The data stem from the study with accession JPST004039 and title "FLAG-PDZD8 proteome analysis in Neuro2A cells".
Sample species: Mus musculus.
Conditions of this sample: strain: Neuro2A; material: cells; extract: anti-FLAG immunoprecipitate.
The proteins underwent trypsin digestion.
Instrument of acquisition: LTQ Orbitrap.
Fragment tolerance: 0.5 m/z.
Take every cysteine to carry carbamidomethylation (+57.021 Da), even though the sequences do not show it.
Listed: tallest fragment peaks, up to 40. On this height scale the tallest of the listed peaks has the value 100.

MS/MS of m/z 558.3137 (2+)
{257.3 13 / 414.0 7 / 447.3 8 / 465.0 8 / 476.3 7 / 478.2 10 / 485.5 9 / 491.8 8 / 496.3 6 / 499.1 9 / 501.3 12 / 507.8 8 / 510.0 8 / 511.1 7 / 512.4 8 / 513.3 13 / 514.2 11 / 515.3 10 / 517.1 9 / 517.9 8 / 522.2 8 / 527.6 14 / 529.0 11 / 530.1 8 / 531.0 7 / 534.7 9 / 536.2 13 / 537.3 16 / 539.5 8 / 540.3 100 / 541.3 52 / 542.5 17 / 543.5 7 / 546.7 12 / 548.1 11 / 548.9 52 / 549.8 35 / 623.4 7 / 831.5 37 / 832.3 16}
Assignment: not identified
Observed mass: 1114.613 Da